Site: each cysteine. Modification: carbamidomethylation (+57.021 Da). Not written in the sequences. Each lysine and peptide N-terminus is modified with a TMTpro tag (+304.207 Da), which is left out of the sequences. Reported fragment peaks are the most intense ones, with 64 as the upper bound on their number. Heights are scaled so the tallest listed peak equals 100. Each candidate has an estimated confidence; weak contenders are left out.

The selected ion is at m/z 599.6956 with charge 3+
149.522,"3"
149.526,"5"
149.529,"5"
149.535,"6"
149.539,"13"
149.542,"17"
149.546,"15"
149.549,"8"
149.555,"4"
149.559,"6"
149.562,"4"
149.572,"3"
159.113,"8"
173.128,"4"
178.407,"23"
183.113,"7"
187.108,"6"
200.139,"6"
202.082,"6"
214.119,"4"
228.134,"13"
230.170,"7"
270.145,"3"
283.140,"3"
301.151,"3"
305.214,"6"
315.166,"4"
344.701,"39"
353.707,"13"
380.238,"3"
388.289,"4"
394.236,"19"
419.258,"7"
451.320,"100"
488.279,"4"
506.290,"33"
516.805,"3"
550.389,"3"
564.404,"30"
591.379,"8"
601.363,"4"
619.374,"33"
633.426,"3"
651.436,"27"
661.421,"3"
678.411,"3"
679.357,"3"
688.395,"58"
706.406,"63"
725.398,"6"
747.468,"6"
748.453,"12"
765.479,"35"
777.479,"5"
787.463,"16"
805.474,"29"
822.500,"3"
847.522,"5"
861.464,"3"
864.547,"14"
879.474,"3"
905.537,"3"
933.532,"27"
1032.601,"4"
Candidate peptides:
1. GGSISVQVNSIK, very high
PTMs: only the fixed ones
Elemental formula: C66[13C]14H139N17[15N]4O24
Precursor mass error: -0.2 ppm
Share of listed intensity explained: 71%
Bonds covered: 10 of 11
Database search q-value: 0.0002
From protein: Nucleolar and coiled-body phosphoprotein 1 (NOLC1, Q14978)
Position in protein: 684-695
Species: Homo sapiens
Neutral mass: 1796.065 Da
Residues whose order the peaks leave open: G1-G2
Ion assignments:
int. SV-28 159.113
int. SV 187.108
int. VQ-28 200.139
int. NS 202.082
int. VN 214.119
int. VQ 228.134
int. VNS-18 283.140
int. VNS 301.151
whole tag 305.214
int. SVQ 315.166
b2 419.258
y1 451.320
b3-18 488.279
b3 506.290
y2 564.404
a4 591.379
b4-18 601.363
b4 619.374
y3-18 633.426
y3 651.436
a5 678.411
b5-18 688.395
b5 706.406
y4-18 747.468
y4-17 748.453
y4 765.479
a6 777.479
b6-18 787.463
b6 805.474
y5-17 847.522
y5 864.547
a7 905.537
b7 933.532
b8 1032.601

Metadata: The origin of the sample is Homo sapiens. Sample conditions: strain: HCT116; material: cell lysate; extract: soluble fraction after 48-58 °C heat gradient; multiplexed treatments: water control, O-acetyl-ADP-ribose, ADP-ribose, nicotinamide, NAD, AMP (1 mM each). Proteins were proteolysed with trypsin. These are HCD spectra acquired on Orbitrap Fusion Lumos.